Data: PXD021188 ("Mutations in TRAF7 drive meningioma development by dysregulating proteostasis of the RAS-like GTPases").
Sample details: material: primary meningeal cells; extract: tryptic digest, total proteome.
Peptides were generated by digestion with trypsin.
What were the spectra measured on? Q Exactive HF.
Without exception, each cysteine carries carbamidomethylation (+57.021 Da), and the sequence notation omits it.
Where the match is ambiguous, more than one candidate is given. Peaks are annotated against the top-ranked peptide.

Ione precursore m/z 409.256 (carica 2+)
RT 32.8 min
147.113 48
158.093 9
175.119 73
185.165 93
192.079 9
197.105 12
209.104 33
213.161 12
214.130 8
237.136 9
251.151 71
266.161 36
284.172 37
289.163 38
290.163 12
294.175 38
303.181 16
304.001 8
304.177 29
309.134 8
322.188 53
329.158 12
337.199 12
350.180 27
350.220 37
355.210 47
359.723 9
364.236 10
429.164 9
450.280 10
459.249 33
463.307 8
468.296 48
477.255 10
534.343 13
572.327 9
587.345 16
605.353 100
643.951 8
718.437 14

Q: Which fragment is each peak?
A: 147.11: y(1) +K, 284.17: y(2) +H, 355.21: y(3) +A, 468.30: y(4) +L, 605.35: y(5) +H, 303.18: y(5)(2+), 718.44: y(6) +L, 359.72: y(6)(2+), 213.16: b(2) +VL, 350.22: b(3) +H, 463.31: b(4) +L, 534.34: b(5) +A, 266.16: y(2)-H2O, 337.20: y(3)-H2O, 185.17: a(2), 209.10: internal AH, 251.15: internal LH, 322.19: internal HLA, 364.24: internal LHL, 459.25: internal HLAH

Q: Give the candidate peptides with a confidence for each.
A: VLHLAHK
Confidence in the match: 0.99

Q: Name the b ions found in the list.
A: b2, b3, b4 and b5.